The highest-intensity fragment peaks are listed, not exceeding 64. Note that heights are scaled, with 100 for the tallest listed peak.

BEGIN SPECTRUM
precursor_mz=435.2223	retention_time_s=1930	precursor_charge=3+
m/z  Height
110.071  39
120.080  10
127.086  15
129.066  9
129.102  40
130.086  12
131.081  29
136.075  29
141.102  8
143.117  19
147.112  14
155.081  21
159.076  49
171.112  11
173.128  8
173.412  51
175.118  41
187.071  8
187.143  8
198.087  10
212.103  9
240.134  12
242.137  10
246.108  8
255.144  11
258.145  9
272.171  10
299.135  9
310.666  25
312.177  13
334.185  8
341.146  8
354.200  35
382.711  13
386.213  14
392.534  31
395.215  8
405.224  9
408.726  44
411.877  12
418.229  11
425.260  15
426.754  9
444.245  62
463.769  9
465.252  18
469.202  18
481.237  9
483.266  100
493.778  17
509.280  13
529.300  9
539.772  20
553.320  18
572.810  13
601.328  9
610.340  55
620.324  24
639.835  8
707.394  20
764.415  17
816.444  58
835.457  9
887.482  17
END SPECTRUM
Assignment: AGPGGEAGPGGALHR (prob. 99%)
Precursor error: +1.7 ppm
Share of listed intensity explained: 30%
Cleavages seen: 10 of 14
Taxon: Homo sapiens
Neutral mass: 1302.645 Da
Order taken from the database: A1-G2, G4-E6, G11-A12
Ion assignments:
immonium H 110.071
b2 129.066
y1 175.118
int. GPG 212.103
y2 312.177
int. PGGE 341.146
y7²⁺ 354.200
y8²⁺ 382.711
y13³⁺ 392.534
y9²⁺ 418.229
y3 425.260
b6 469.202
y12²⁺ 539.772
y5 553.320
y6 610.340
y7 707.394
y8 764.415
y9 835.457
Looks chimeric with: TGSAVAPVHPPNR [z=3] - b2 159.076, b3 246.108, y3 386.213, y4 483.266, y5 620.324, y7 816.444, y8 887.482

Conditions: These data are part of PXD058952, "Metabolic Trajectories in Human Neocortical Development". Derived from Homo sapiens. Proteolytic enzyme: trypsin. The measurements used Orbitrap Fusion as the mass spectrometer and HCD for fragmentation.